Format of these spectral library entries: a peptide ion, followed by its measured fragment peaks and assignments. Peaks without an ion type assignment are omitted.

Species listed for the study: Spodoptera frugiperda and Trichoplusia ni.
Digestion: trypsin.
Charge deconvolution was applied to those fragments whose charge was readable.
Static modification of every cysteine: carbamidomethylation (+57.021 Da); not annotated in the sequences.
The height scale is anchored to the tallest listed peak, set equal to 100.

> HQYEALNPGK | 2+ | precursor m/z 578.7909
BEGIN PEAKS
m/z: 129.102 rel: 5 assignment: y1-H2O+,
m/z: 130.087 rel: 3 assignment: y1-NH3+,
m/z: 147.113 rel: 10 assignment: y1+,
m/z: 185.127 rel: 3 assignment: internal-AL,
m/z: 204.135 rel: 17 assignment: y2+,
m/z: 249.098 rel: 17 assignment: b2-NH3+,
m/z: 266.125 rel: 40 assignment: b2+,
m/z: 283.177 rel: 4 assignment: y3-H2O+,
m/z: 301.187 rel: 100 assignment: y3+,
m/z: 364.149 rel: 4 assignment: internal-YEA,
m/z: 398.203 rel: 4 assignment: y4-NH3+,
m/z: 411.177 rel: 4 assignment: b3-H2O+,
m/z: 415.231 rel: 13 assignment: y4+,
m/z: 429.190 rel: 4 assignment: b3+,
m/z: 501.747 rel: 3 assignment: y9-NH3++,
m/z: 558.230 rel: 5 assignment: b4+,
m/z: 569.788 rel: 3 assignment: parent-H2O++,
m/z: 599.350 rel: 8 assignment: y6+,
m/z: 629.268 rel: 17 assignment: b5+,
m/z: 728.400 rel: 4 assignment: y7+,
m/z: 742.351 rel: 33 assignment: b6+,
m/z: 828.399 rel: 4 assignment: a7+,
m/z: 839.376 rel: 4 assignment: b7-NH3+,
m/z: 856.393 rel: 44 assignment: b7+,
m/z: 891.459 rel: 44 assignment: y8+,
m/z: 1002.483 rel: 3 assignment: y9-NH3+,
m/z: 1019.515 rel: 16 assignment: y9+,
m/z: 1156.578 rel: 90 assignment: parent+
END PEAKS
Probability: 0.99

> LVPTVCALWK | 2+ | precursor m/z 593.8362
BEGIN PEAKS
m/z: 129.102 rel: 9 assignment: y1-H2O+,
m/z: 130.086 rel: 3 assignment: y1-NH3+,
m/z: 147.113 rel: 13 assignment: y1+,
m/z: 159.092 rel: 3 assignment: imm(W),
m/z: 185.165 rel: 22 assignment: a2+,
m/z: 213.160 rel: 6 assignment: b2+,
m/z: 333.194 rel: 6 assignment: y2+,
m/z: 345.160 rel: 2 assignment: internal-CAL,
m/z: 444.230 rel: 2 assignment: internal-VCAL,
m/z: 478.753 rel: 1 assignment: y8-H2O++,
m/z: 517.314 rel: 1 assignment: y4+,
m/z: 529.245 rel: 4 assignment: internal-PTVCA,
m/z: 531.239 rel: 1 assignment: internal-CALW,
m/z: 642.328 rel: 8 assignment: internal-PTVCAL,
m/z: 677.342 rel: 12 assignment: y5+,
m/z: 776.411 rel: 23 assignment: y6+,
m/z: 877.461 rel: 31 assignment: y7+,
m/z: 974.513 rel: 100 assignment: y8+
END PEAKS
Probability: 0.99

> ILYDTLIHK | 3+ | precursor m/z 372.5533
BEGIN PEAKS
m/z: 110.071 rel: 46 assignment: imm(H),
m/z: 129.102 rel: 23 assignment: y1-H2O+,
m/z: 130.086 rel: 12 assignment: y1-NH3+,
m/z: 136.075 rel: 100 assignment: imm(Y),
m/z: 147.113 rel: 18 assignment: y1+,
m/z: 187.144 rel: 7 assignment: internal-TL-CO,
m/z: 199.180 rel: 29 assignment: a2+,
m/z: 215.139 rel: 9 assignment: internal-TL,
m/z: 223.155 rel: 4 assignment: internal-IH-CO,
m/z: 227.175 rel: 12 assignment: b2+,
m/z: 251.103 rel: 10 assignment: internal-YD-CO,
m/z: 251.149 rel: 21 assignment: internal-IH,
m/z: 279.097 rel: 10 assignment: internal-YD,
m/z: 284.171 rel: 38 assignment: y2+,
m/z: 312.154 rel: 6 assignment: internal-DTL-H2O,
m/z: 330.165 rel: 7 assignment: internal-DTL,
m/z: 362.134 rel: 4 assignment: internal-YDT-H2O,
m/z: 380.144 rel: 4 assignment: internal-YDT,
m/z: 397.255 rel: 14 assignment: y3+,
m/z: 510.340 rel: 6 assignment: y4+,
m/z: 611.387 rel: 15 assignment: y5+,
m/z: 708.400 rel: 6 assignment: y6-H2O+,
m/z: 726.414 rel: 25 assignment: y6+,
m/z: 889.477 rel: 9 assignment: y7+
END PEAKS
Probability: 0.90
Other possibilities: ILYDTLLHK	0.05